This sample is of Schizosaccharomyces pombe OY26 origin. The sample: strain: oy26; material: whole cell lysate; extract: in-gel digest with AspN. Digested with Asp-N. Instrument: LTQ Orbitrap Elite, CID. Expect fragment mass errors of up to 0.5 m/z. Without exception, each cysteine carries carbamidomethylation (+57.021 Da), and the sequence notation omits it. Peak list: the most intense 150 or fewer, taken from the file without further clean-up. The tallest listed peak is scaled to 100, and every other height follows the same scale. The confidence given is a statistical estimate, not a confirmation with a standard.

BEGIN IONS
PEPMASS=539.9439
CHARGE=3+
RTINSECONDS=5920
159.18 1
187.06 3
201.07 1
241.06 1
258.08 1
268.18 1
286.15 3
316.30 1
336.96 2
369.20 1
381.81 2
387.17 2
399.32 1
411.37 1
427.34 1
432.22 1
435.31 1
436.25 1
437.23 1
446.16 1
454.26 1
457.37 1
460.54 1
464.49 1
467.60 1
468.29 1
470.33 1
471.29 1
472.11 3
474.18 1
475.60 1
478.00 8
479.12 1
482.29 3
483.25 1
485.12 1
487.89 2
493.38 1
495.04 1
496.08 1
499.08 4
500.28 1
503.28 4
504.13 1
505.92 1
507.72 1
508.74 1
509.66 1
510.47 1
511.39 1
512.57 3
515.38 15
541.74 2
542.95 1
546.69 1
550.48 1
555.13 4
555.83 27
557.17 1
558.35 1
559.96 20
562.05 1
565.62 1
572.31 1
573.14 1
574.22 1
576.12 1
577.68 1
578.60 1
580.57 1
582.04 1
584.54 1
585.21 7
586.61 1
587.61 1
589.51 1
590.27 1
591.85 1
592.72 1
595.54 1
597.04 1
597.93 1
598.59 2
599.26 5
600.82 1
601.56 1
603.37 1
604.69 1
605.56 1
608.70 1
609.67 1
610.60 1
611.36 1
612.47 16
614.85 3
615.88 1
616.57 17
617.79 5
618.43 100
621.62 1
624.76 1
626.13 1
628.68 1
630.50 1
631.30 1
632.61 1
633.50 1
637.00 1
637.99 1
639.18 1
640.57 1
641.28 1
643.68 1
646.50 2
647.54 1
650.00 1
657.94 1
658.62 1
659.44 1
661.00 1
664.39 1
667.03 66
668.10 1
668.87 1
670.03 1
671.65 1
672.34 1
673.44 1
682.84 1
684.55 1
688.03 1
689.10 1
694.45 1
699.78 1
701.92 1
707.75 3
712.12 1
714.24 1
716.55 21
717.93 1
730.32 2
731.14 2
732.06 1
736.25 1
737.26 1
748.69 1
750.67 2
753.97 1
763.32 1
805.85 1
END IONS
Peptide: DAVTIINEMRNWR [0.99]
Protein: Probable deoxyhypusine synthase (SPBC1271.04c, O94337)
Protein's organism: Schizosaccharomyces pombe
Measured neutral mass: 1616.810 Da
Fragment assignments: 187.06 [b2], 286.15 [b3], 482.29 [b5-H2O], 483.25 [b5-H2O M+1], 503.28 [y7^2+], 559.96 [y8^2+], 616.57 [y9^2+], 667.03 [y10^2+], 716.55 [y11^2+]